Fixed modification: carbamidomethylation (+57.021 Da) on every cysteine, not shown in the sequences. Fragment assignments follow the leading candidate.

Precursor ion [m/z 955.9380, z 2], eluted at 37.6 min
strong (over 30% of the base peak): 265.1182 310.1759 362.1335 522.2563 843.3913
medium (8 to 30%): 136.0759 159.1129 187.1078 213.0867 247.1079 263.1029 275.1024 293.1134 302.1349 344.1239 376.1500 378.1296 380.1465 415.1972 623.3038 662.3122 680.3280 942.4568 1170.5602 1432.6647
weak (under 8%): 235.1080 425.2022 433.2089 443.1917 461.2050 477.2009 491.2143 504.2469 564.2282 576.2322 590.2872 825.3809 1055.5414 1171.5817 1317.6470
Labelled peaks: immonium Y 136.0759 | SV-CO internal 159.1129 | SV internal 187.1078 | PD internal 213.0867 | DF-CO internal 235.1080 | DF internal 263.1029 | a2 265.1182 | b2-H2O 275.1024 | b2 293.1134 | SVD internal 302.1349 | y2 310.1759 | b3-H2O 362.1335 | PDY internal 376.1500 | DFD internal 378.1296 | b3 380.1465 | y3 425.2022 | b4-H2O 461.2050 | VDFD internal 477.2009 | DFDI internal 491.2143 | y4-H2O 504.2469 | y4 522.2563 | b5-H2O 576.2322 | y5 623.3038 | y6-H2O 662.3122 | y6 680.3280 | y7-H2O 825.3809 | y7 843.3913 | y8 942.4568 | y9 1055.5414 | y10 1170.5602 | y11 1317.6470 | y12 1432.6647
Candidate: EYSVDFDIVYGTPDYK
Estimated probability: 0.99
Elemental formula: C89H123N17O30
Theoretical neutral mass: 1909.8622 Da
Error: -0.4 ppm
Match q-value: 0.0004
Measured neutral mass: 1909.861 Da

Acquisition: Digested with trypsin. The measurements were made on Q Exactive.